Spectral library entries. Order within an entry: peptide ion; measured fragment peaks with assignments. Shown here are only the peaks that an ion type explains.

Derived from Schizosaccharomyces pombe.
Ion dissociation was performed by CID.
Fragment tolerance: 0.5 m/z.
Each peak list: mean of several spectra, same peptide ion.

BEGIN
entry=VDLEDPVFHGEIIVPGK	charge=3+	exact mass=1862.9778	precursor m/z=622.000
m/z (Th)	abundance	assignment
215.20	4	b2
301.30	9	y3
328.10	3	b3
400.20	3	y4
439.20	8	b4-H2O
440.20	2	b4-H2O 13C
457.30	5	b4
475.40	3	y9^2
513.40	3	y5
548.80	3	y10^2
550.80	26	y15^3
572.30	6	b5
598.60	3	y11^2
609.50	4	y6-NH3
647.10	57	y12^2
676.50	3	b12^2
704.60	86	y13^2
760.00	12	y14-H2O^2
769.10	53	y14^2
812.60	2	y8
825.70	100	y15^2
883.20	23	y16^2
END
Estimated probability: 0.99

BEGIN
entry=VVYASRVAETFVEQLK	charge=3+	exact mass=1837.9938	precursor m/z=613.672
m/z (Th)	abundance	assignment
517.30	6	y4
518.20	2	y4 13C
539.00	8	b10^2
616.30	2	y5
662.20	3	b12^2
704.20	8	y12^2
739.70	13	y13^2
763.50	5	y6
764.60	2	y6 13C
790.70	2	b14^2
812.20	22	y14-H2O^2
821.20	100	y14^2
864.60	3	y7
870.70	3	y15^2
END
Estimated probability: 0.99